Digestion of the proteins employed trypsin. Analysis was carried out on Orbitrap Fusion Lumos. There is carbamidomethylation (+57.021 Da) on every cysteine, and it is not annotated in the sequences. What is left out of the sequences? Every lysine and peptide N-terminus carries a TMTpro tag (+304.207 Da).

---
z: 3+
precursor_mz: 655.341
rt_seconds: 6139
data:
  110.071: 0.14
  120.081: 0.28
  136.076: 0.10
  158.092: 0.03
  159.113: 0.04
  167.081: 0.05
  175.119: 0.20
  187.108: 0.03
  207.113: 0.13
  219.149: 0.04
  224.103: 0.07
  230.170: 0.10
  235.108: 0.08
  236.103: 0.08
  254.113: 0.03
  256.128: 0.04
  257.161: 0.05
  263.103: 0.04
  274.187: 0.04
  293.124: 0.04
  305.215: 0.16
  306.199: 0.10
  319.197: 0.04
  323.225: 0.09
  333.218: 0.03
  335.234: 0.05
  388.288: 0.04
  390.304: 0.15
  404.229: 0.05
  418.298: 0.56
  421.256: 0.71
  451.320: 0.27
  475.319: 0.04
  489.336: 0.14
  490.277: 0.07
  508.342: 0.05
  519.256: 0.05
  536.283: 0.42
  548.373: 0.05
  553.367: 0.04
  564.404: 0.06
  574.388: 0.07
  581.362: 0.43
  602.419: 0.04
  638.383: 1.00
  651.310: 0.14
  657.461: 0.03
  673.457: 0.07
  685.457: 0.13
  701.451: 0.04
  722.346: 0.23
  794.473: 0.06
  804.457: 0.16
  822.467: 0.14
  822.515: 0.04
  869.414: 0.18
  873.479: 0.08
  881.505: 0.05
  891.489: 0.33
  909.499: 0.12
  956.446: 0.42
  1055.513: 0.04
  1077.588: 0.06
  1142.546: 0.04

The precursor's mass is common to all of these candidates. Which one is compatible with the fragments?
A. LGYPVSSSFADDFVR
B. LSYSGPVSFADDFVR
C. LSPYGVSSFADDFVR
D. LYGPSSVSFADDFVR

D = LYGPSSVSFADDFVR. The b and y ions that match come to 11 for A, 11 for B, 11 for C and 15 for D.

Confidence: 99%
Ions assigned: F immonium (120.081), Y immonium (136.076), y1-NH3 (158.092), int SV-CO (159.113), y1 (175.119), int SV (187.108), int SF-CO (207.113), int SF (235.108), y2-NH3 (257.161), int DF (263.103), y2 (274.187), cleaved tag (305.215), a1 (390.304), y3-NH3 (404.229), b1 (418.298), y3 (421.256), y4-NH3 (519.256), y4 (536.283), a2 (553.367), b2 (581.362), b3 (638.383), y5 (651.310), y6 (722.346), a5 (794.473), b5-H2O (804.457), b5 (822.467), y7 (869.414), a6 (881.505), b6-H2O (891.489), b6 (909.499), y8 (956.446), y9 (1055.513), b8-H2O (1077.588), y10 (1142.546)